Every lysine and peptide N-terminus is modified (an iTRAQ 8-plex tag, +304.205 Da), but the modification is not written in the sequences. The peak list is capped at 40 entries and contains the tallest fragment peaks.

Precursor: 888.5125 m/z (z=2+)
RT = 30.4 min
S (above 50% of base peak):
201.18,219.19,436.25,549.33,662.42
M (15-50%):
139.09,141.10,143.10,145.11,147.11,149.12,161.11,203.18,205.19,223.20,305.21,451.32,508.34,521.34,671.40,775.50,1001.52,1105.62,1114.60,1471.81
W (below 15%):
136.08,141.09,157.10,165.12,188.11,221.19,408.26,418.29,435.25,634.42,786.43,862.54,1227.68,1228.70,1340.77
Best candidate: MLLLSQDYGK
Chance of being right: 99%
Competing matches: -
Mods: only the fixed ones; Elemental formula: C66[13C]14H134N18[15N]2O22S; Calculated monoisotopic mass: 1775.0113 Da; Error: -0.5 ppm; Matched intensity: 54%
Labelled peaks: 451.32 -> y1 | 508.34 -> y2 | 671.40 -> y3 | 786.43 -> y4 | 1001.52 -> y6 | 1114.60 -> y7 | 1227.68 -> y8 | 1340.77 -> y9 | 436.25 -> b1 | 549.33 -> b2 | 662.42 -> b3 | 775.50 -> b4 | 862.54 -> b5 | 1105.62 -> b7 | 408.26 -> a1 | 521.34 -> a2 | 634.42 -> a3 | 136.08 -> Y immonium | 305.21 -> intact tag

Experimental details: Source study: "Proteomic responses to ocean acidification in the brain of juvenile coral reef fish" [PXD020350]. Organism of origin: Acanthochromis polyacanthus. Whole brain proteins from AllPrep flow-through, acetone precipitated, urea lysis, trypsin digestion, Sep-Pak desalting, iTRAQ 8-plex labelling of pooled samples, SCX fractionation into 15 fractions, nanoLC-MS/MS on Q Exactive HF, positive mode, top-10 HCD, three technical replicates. Experimental condition: material: whole brain; time: juvenile, 5 weeks old; extract: protein, tryptic peptides, SCX fractionated; mixed channels: control and elevated CO2 (short-term, long-term, inter-generational) for sensitive and tolerant parental phenotypes. The protein sample was treated with trypsin for digestion. Instrument: Q Exactive HF.